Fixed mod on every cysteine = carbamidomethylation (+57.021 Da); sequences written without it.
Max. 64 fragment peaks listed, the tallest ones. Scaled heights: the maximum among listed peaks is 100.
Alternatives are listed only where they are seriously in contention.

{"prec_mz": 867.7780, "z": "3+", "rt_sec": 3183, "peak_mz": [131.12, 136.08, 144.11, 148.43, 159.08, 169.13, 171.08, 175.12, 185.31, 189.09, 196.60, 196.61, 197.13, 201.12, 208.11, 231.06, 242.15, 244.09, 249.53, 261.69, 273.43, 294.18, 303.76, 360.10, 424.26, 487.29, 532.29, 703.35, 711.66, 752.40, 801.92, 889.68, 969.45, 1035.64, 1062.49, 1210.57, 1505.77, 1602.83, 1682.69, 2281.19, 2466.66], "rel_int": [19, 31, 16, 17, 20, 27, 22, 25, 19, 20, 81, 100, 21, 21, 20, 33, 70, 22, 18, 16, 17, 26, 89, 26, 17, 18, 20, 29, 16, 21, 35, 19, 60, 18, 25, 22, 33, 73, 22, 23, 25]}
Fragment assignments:
175.12	y1
532.29	y4
703.35	y6
969.45	y8
1210.57	y10
1505.77	y13
1602.83	y14
801.92	y14(2+)
159.08	b2
242.15	internal VAA
294.18	internal PPV
136.08	immonium Y
Ranked matches:
* GTDNEVAALQPPVVQLHEGNPYPR	0.90
Bonds covered: 8 of 23
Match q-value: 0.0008
Taxon: Equus caballus
Observed mass: 2600.312 Da
Residues the ladder does not order: G1-T2, D3-Q10, P12-V14, Q15-L16, H17-E18, G19-N20, P21-P23

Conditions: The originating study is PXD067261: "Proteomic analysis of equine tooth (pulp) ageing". Sample organism: Equus caballus. Sample conditions: material: dental pulp of cheek tooth; extract: guanidine hydrochloride extract. Digestion was done with trypsin. Measurements were performed with Q Exactive HF as the instrument.